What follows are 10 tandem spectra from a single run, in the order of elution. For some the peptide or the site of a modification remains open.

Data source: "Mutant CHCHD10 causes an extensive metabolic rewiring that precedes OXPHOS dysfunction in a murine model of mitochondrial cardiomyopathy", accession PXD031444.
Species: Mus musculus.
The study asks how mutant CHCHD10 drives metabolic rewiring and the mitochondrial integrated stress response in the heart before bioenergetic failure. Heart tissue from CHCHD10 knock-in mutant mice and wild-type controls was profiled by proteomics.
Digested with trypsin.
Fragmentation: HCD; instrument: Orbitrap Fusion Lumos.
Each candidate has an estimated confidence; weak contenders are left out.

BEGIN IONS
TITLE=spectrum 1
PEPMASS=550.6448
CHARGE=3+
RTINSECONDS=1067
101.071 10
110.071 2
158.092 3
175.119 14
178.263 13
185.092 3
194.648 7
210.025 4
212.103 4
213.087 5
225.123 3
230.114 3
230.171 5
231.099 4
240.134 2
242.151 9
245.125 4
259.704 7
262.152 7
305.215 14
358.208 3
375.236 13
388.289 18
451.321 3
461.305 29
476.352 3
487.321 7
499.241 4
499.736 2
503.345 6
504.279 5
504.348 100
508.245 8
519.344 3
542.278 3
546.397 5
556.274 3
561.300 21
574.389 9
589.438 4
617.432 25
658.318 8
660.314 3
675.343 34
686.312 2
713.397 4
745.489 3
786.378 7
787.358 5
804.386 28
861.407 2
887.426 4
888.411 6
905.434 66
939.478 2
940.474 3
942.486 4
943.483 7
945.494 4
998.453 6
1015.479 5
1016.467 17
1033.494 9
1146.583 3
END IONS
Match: AK[TMTpro]LQTENGELSR
P(correct): 99%
Fragment annotation:
ion	m/z
Q immonium	101.071
y1-NH3	158.092
y1	175.119
int. QT-H2O	212.103
int. TE-H2O	213.087
int. QT	230.114
int. TE	231.099
int. LQ	242.151
y2-NH3	245.125
y2	262.152
whole tag	305.215
y3-NH3	358.208
y3	375.236
a2	476.352
b2-NH3	487.321
y4	504.279
b2	504.348
y9-H2O^2	508.245
int. K[TMTpro]L	546.397
y5	561.300
a3	589.438
b3	617.432
y6-NH3	658.318
y6	675.343
b4	745.489
y7-H2O	786.378
y7-NH3	787.358
y7	804.386
y8-H2O	887.426
y8-NH3	888.411
y8	905.434
y9-H2O	1015.479
y9-NH3	1016.467
y9	1033.494
y10	1146.583

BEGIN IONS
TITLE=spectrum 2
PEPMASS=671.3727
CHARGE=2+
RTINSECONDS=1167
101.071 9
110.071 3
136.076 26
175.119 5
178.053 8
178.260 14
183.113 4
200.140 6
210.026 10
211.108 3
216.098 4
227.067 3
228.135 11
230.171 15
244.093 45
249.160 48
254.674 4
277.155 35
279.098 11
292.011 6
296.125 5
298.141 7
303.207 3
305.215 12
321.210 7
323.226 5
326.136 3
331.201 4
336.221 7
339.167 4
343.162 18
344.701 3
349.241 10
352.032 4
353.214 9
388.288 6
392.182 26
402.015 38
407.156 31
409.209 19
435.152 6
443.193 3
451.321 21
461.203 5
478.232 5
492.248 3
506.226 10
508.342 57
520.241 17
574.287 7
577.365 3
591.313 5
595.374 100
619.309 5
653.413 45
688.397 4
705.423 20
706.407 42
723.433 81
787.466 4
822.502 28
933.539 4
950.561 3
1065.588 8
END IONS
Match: IYDQVQSGK[TMTpro]
P(correct): 99%
Fragment annotation:
ion	m/z
Q immonium	101.071
Y immonium	136.076
int. QV-CO	200.140
int. QS	216.098
int. QV	228.135
int. DQ	244.093
a2	249.160
b2	277.155
int. YD	279.098
whole tag	305.215
int. DQV	343.162
y4-H2O^2	353.214
b3	392.182
int. YDQ	407.156
y1	451.321
a4	492.248
int. YDQV	506.226
y2	508.342
b4	520.241
y3-H2O	577.365
a5	591.313
y3	595.374
b5	619.309
y4-H2O	705.423
y4-NH3	706.407
y4	723.433
y5	822.502
y6-NH3	933.539
y6	950.561
y7	1065.588

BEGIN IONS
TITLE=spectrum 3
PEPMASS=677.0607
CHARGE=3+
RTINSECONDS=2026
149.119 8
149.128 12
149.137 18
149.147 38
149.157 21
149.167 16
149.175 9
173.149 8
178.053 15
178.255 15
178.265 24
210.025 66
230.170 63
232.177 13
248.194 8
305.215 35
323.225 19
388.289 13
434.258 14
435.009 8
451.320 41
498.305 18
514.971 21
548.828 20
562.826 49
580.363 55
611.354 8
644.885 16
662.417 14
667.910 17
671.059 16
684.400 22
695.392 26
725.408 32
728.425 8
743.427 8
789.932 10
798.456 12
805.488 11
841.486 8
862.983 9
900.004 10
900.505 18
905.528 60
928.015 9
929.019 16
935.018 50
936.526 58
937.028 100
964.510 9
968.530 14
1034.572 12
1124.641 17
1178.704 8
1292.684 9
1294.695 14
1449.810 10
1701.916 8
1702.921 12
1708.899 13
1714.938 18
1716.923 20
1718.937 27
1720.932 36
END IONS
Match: [TMTpro]-EK[TMTpro]EEPLN[Deamidated]EK[TMTpro]
P(correct): 99%
Fragment annotation:
ion	m/z
whole tag	305.215
b1	434.258
y1	451.320
b3^2	498.305
b4^2	562.826
y2	580.363
b5^2	611.354
p-H2O^3	671.059
y3	695.392
b7^2	725.408
b8^2	789.932
y8^2	798.456
y5	905.528
y6	1034.572
b4	1124.641
b7	1449.810

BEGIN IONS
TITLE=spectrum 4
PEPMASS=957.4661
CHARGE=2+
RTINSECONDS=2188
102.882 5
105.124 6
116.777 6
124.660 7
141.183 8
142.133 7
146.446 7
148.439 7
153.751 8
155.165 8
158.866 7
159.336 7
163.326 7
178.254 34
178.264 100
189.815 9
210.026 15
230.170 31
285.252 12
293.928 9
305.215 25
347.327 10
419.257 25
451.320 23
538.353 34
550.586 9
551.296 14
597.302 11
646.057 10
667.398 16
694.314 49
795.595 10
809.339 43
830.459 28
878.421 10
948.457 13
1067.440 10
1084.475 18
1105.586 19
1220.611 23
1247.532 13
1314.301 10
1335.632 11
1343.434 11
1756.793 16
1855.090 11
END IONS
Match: [TMTpro]-NC[Carbamidomethyl]N[Deamidated]DFQYESK[TMTpro]
P(correct): 99%
Fragment annotation:
ion	m/z
whole tag	305.215
b1	419.257
y1	451.320
y2	538.353
a2	551.296
y3	667.398
b3	694.314
b4	809.339
y4	830.459
p-H2O^2	948.457
b6-NH3	1067.440
b6	1084.475
y6	1105.586
y7	1220.611
b7	1247.532
y8	1335.632

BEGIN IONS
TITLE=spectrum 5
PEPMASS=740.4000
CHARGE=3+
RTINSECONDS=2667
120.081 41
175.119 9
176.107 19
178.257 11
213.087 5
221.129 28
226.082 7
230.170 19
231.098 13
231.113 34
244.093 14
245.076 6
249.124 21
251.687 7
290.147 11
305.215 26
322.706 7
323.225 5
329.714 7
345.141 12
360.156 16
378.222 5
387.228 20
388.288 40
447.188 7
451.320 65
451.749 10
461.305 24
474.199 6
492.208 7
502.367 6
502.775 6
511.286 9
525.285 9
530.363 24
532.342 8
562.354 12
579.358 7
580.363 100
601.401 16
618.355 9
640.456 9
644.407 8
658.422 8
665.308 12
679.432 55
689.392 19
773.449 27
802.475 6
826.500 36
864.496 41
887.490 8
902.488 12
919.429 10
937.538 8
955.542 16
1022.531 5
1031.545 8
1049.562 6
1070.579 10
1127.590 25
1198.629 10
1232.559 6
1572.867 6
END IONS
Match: FTENPK[TMTpro]AGDEFVEK[TMTpro]
P(correct): 99%
Fragment annotation:
ion	m/z
F immonium	120.081
int. TE-H2O	213.087
a2	221.129
int. EN-H2O	226.082
int. TE	231.098
b2-H2O	231.113
int. EN	244.093
int. DE	245.076
b2	249.124
whole tag	305.215
int. TEN	345.141
b3-H2O	360.156
y1	451.320
b4-H2O	474.199
b4	492.208
int. PK[TMTpro]-CO	502.367
b6-NH3^2	502.775
b6^2	511.286
int. PK[TMTpro]	530.363
y2-H2O	562.354
y2	580.363
int. PK[TMTpro]A	601.401
int. NPK[TMTpro]	644.407
int. PK[TMTpro]AG	658.422
y3	679.432
int. ENPK[TMTpro]	773.449
y4	826.500
y10^2	864.496
int. PK[TMTpro]AGDE	902.488
y5-H2O	937.538
y5	955.542
y6	1070.579
y7	1127.590
y8	1198.629

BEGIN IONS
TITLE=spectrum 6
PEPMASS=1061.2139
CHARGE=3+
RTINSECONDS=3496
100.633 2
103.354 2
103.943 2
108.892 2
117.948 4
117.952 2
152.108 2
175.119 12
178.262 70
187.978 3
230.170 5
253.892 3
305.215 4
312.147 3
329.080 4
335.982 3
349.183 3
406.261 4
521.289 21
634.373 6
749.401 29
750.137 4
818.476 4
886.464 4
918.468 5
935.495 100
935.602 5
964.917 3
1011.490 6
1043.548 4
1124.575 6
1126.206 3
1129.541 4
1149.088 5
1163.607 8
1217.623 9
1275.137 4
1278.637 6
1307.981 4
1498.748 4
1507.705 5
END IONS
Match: [TMTpro]-TDLN[Deamidated]HENLK[TMTpro]GGDDLDPNYVLSSR
P(correct): 98%
Fragment annotation:
ion	m/z
y1	175.119
whole tag	305.215
y3	349.183
b1	406.261
b2	521.289
b3	634.373
b4	749.401
b5	886.464
y8-NH3	918.468
y8	935.495
b7	1129.541
y10	1163.607
y11	1278.637
y14	1507.705

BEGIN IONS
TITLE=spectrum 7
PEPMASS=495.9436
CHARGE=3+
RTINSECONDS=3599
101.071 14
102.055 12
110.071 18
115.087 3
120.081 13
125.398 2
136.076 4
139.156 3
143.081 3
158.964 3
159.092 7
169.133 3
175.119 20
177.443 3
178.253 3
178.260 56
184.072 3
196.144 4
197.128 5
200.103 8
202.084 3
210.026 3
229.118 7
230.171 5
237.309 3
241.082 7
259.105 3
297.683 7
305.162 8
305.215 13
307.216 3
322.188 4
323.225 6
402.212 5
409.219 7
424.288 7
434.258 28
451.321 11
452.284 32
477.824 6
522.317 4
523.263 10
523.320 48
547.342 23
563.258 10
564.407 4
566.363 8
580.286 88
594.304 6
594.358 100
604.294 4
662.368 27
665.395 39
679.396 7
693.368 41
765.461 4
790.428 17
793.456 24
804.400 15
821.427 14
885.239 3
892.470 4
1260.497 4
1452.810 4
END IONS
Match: [TMTpro]-FAAAQIGNSFR
P(correct): 99%
Fragment annotation:
ion	m/z
Q immonium	101.071
int. AA-CO	115.087
F immonium	120.081
int. AA	143.081
y1	175.119
int. NS-H2O	184.072
int. AQ	200.103
int. NS	202.084
int. GNS	259.105
y2-NH3	305.162
whole tag	305.215
y2	322.188
y7-H2O^2	402.212
y3	409.219
a1	424.288
b1	452.284
y4	523.263
b2	523.320
y5-NH3	563.258
a3	566.363
y5	580.286
b3	594.358
b4	665.395
y6	693.368
a5	765.461
b5	793.456
y7-NH3	804.400
y7	821.427
y8	892.470

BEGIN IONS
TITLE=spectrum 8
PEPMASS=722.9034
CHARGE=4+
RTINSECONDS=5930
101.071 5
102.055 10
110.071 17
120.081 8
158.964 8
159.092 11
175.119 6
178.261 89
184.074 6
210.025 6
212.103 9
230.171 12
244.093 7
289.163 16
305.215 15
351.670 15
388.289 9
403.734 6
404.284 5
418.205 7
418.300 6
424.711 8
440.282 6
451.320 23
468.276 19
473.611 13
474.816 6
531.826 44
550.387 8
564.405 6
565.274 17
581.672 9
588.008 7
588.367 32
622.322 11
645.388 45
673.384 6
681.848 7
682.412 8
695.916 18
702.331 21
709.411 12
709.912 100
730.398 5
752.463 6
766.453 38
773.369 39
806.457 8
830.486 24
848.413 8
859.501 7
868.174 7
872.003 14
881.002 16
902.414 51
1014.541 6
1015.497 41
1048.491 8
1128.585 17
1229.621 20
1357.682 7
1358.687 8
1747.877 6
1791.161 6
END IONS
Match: [TMTpro]-VEK[TMTpro]D[Dehydrated]LNELQTLIEAHFENR
P(correct): 50%
Competing matches: [TMTpro]-VE[Dehydrated]K[TMTpro]DLNELQTLIEAHFENR (40%)
Localization is not certain.
Fragment annotation (top candidate):
ion	m/z
Q immonium	101.071
E immonium	102.055
H immonium	110.071
F immonium	120.081
y1	175.119
int. NE	244.093
y2	289.163
whole tag	305.215
y5^2	351.670
b1	404.284
y3	418.205
b4^2	531.826
y4	565.274
b5^2	588.367
b6^2	645.388
y5	702.331
b7^2	709.912
b8^2	766.453
y6	773.369
b9^2	830.486
b10-H2O^2	872.003
b10^2	881.002
y7	902.414
y8	1015.497
y9	1128.585
y10	1229.621
y11	1357.682
y11+i	1358.687

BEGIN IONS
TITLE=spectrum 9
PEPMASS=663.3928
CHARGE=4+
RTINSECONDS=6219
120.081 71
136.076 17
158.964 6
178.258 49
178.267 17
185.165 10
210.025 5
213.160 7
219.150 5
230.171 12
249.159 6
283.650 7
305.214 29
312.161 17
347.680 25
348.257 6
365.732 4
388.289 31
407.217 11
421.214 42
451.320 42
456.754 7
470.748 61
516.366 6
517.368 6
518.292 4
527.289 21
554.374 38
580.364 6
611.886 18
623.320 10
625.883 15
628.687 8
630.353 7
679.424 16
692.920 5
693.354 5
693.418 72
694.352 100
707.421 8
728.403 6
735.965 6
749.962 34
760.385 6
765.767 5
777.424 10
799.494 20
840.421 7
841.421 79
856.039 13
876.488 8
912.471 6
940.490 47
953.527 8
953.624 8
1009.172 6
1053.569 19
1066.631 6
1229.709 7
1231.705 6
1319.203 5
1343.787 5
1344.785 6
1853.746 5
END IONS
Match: [TMTpro]-GM[Oxidation]GGAFVLVLYDE[Dehydrated]IK[TMTpro]K[TMTpro]
P(correct): 80%
Competing matches: [TMTpro]-GM[Oxidation]GGAFVLVLYD[Dehydrated]EIK[TMTpro]K[TMTpro] (5%)
Localization is not certain.
Fragment annotation (top candidate):
ion	m/z
F immonium	120.081
Y immonium	136.076
int. VL-CO	185.165
int. VL	213.160
whole tag	305.214
y1	451.320
y4^2	554.374
y5^2	611.886
b4	623.320
b5-CH4SO	630.353
y6^2	693.418
b5	694.352
y7^2	749.962
b6-CH4SO	777.424
y8^2	799.494
b6	841.421
y9^2	856.039
b7-CH4SO	876.488
b7	940.490
b8	1053.569

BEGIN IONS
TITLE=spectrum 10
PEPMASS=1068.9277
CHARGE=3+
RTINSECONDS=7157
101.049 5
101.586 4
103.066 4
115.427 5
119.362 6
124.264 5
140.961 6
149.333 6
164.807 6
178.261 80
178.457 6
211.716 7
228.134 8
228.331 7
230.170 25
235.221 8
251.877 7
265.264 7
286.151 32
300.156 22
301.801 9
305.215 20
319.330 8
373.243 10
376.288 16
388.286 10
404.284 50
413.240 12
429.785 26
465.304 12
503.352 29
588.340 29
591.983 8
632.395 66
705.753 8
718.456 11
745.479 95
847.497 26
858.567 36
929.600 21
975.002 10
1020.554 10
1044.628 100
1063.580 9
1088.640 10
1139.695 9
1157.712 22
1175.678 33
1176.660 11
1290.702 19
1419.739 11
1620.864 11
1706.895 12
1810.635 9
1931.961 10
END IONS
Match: [TMTpro]-VVELLADIVQNSSLEDSQIEK[TMTpro]E[Dehydrated]R
P(correct): 85%
Competing matches: other (15%)
Fragment annotation:
ion	m/z
int. VQ	228.134
y2	286.151
int. LAD	300.156
whole tag	305.215
a1	376.288
b1	404.284
int. LLAD	413.240
b2	503.352
y7^2	588.340
b3	632.395
y3	718.456
b4	745.479
y4	847.497
b5	858.567
b6	929.600
y14^2	975.002
b7	1044.628
y6	1088.640
b8-H2O	1139.695
b8	1157.712
y7	1175.678
y8	1290.702
y9	1419.739
y12	1706.895
y14-NH3	1931.961